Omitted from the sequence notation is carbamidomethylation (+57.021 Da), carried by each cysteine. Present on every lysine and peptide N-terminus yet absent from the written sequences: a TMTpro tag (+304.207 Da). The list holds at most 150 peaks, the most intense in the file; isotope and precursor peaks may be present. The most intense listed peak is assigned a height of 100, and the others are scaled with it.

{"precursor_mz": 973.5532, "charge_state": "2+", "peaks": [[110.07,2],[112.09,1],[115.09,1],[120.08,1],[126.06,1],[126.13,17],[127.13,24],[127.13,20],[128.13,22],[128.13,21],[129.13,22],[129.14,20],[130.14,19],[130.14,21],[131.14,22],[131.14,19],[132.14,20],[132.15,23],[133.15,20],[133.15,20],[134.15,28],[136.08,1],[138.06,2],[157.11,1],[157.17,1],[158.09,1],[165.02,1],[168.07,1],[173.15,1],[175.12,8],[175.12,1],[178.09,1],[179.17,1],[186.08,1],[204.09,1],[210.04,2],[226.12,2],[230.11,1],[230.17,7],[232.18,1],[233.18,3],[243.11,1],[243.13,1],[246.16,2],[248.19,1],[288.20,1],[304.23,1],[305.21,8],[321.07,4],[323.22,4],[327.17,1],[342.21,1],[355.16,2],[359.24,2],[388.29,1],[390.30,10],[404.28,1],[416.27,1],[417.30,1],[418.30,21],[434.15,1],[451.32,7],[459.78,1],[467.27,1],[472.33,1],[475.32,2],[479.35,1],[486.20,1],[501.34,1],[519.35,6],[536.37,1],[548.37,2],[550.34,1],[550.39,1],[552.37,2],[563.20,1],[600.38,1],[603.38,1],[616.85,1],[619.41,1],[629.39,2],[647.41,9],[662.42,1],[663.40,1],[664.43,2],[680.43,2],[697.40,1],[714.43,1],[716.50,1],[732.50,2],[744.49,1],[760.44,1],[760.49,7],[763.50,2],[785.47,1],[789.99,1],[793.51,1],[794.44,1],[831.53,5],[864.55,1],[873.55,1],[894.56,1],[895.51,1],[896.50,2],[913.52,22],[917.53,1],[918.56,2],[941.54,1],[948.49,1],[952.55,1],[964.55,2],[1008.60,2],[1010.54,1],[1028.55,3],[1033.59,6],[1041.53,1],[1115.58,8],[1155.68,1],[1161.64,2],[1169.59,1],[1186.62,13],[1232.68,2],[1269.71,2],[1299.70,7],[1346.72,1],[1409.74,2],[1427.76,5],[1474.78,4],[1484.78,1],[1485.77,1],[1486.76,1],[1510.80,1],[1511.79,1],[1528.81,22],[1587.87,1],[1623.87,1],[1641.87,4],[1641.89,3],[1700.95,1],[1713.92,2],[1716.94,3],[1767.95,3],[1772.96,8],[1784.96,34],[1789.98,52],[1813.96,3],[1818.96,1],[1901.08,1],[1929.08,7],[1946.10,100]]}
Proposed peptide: ITQLASDQANQILAR
Match probability: 99%
Could also be: none found
Formula: C77[13C]7H145N23[15N]2O27
Explained intensity: 75%
Bond coverage: 14 of 14
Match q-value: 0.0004
Protein match: Kinesin-like protein (LOC103057788, A0A9F2RBL3)
Protein positions: 453-467
Species: Python bivittatus
Residues whose order the peaks leave open: none
Peak identities: 112.09 is imm. R-NH3, 126.13 is tag reporter, 127.13 is tag reporter, 127.13 is tag reporter, 128.13 is tag reporter, 128.13 is tag reporter, 129.13 is tag reporter, 129.14 is tag reporter, 130.14 is tag reporter, 130.14 is tag reporter, 131.14 is tag reporter, 131.14 is tag reporter, 132.14 is tag reporter, 132.15 is tag reporter, 133.15 is tag reporter, 133.15 is tag reporter, 134.15 is tag reporter, 157.11 is y_1-H2O, 158.09 is y_1-NH3, 175.12 is y_1, 246.16 is y_2, 305.21 is intact tag, 342.21 is y_3-NH3, 359.24 is y_3, 390.30 is a_1, 418.30 is b_1, 472.33 is y_4, 501.34 is b_2-H2O, 519.35 is b_2, 600.38 is y_5, 619.41 is a_3, 629.39 is b_3-H2O, 647.41 is b_3, 697.40 is y_6-NH3, 714.43 is y_6, 732.50 is a_4, 760.49 is b_4, 785.47 is y_7, 831.53 is b_5, 896.50 is y_8-NH3, 913.52 is y_8, 918.56 is b_6, 964.55 is precursor-H2O++, 1010.54 is y_9-H2O, 1028.55 is y_9, 1033.59 is b_7, 1115.58 is y_10, 1161.64 is b_8, 1169.59 is y_11-NH3, 1186.62 is y_11, 1232.68 is b_9, 1299.70 is y_12, 1346.72 is b_10, 1409.74 is y_13-H2O, 1427.76 is y_13, 1474.78 is b_11, 1510.80 is y_14-H2O, 1528.81 is y_14, 1587.87 is b_12, 1700.95 is b_13, 1946.10 is precursor

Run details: The sample under study is from Python bivittatus. Recorded for this sample: material: heart ventricle tissue; mixed: pooled feeding timepoints (TMT multiplex). Enzymatic digestion was performed using trypsin. MS used: Q Exactive HF-X. The software merged each recognised isotope cluster into one peak at charge 1.